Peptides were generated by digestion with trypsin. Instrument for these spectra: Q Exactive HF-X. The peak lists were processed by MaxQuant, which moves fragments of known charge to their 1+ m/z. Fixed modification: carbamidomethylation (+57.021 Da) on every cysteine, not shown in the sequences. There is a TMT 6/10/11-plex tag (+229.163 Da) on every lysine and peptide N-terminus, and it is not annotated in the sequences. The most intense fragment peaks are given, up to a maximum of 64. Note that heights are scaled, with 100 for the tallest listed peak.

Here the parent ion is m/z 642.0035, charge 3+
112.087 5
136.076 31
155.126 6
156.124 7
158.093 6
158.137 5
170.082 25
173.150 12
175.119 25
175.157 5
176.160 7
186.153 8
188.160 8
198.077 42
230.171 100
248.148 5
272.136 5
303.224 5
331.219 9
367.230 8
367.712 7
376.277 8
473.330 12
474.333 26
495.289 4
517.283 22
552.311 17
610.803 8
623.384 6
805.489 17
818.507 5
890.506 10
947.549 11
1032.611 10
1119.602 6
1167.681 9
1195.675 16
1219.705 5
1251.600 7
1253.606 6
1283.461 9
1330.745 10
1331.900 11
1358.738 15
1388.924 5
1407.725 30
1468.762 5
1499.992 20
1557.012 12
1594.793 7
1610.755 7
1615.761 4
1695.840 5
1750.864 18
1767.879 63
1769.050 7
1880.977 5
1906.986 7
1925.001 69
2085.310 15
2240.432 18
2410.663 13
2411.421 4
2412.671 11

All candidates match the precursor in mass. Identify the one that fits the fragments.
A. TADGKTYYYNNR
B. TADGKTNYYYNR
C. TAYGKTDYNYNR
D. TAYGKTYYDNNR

A; TADGKTYYYNNR.

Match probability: 0.99
Assignments: imm(R-NH3) (112.087); imm(Y) (136.076); y1-NH3 (158.093); y1 (175.119); cleaved tag (230.171); y2-NH3 (272.136); a1 (303.224); b1 (331.219); b3 (517.283); b6 (1032.611); a7 (1167.681); b7 (1195.675); a8 (1330.745); b8 (1358.738); y9 (1407.725)